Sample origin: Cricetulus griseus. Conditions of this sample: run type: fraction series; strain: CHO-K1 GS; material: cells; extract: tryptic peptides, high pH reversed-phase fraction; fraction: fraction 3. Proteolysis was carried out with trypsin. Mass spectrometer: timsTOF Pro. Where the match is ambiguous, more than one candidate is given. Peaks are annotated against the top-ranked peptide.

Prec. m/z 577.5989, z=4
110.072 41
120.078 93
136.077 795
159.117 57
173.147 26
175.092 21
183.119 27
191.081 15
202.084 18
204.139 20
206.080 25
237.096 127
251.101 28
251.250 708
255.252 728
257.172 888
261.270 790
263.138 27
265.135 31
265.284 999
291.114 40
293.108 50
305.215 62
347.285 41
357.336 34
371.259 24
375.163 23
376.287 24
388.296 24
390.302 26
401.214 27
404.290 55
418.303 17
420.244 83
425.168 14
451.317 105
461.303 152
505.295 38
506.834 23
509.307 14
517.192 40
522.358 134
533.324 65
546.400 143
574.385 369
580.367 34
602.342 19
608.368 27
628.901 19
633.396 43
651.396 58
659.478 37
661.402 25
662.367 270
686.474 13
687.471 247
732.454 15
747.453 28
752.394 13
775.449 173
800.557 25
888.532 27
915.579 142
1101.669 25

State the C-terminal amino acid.
Lysine, written K.

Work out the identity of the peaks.
y1 +K(tmtpro) at 451.317; y2 +E at 580.367; y3(2+) +K(tmtpro) at 506.834; y5(2+) +PF at 628.901; b1 +(tmtpro)-D at 420.244; b2 +I at 533.324; b3 +E at 662.367; b4 +L at 775.449; b5 +L at 888.532; a4 at 747.453; Imm-F at 120.078; Imm-Y at 136.077; tag ion at 305.215

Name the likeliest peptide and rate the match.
{"(tmtpro)-DIELLYPFK(tmtpro)EK(tmtpro)": "99%"}
Another precursor seems to contribute: (tmtpro)-VGLLLDYEAK(tmtpro), charge 3, m/z 577.02; its peaks: b2 at 461.303; y2 at 522.358; b3 at 574.385; y3 at 651.396; b4 at 687.471; b5 at 800.557; b6 at 915.579